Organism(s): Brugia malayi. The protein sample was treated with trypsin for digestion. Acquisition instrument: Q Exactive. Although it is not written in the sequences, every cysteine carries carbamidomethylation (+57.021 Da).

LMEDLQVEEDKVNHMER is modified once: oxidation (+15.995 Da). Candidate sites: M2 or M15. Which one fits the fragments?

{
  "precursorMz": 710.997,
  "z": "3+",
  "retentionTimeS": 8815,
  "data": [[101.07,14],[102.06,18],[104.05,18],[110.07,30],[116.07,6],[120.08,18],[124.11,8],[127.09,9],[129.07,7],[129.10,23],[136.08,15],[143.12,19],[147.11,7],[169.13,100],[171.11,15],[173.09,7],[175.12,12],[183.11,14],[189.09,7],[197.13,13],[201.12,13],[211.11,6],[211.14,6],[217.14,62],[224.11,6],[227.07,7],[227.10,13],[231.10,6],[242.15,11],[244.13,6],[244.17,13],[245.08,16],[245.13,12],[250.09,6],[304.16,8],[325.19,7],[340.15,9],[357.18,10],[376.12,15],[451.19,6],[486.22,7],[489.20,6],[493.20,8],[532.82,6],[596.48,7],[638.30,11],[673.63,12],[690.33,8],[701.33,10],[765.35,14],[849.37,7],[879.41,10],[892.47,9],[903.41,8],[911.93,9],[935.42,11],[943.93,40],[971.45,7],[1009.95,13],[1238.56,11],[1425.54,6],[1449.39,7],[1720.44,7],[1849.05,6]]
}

For b2 at 245.13, y12++ at 765.35 and y15++ at 943.93, M15 gives a match and placement on M2 gives none. Modification site M15, peptide LMEDLQVEEDKVNHM(ox)ER.

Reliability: 0.99
Fragment annotation:
m/z 217.14: a2
m/z 943.93: y15++
m/z 110.07: immonium H
m/z 104.05: immonium M
m/z 102.06: immonium E
m/z 376.12: int MED
m/z 101.07: immonium Q
m/z 765.35: y12++
m/z 245.13: b2
m/z 175.12: y1
m/z 935.42: y15-NH3++
m/z 638.30: y5-CH4SO
m/z 701.33: y11++
m/z 357.18: int DLQ
m/z 879.41: y14++
m/z 911.93: y15-CH4SO++
m/z 304.16: y2
m/z 486.22: int EDLQ
m/z 489.20: b4
m/z 451.19: y3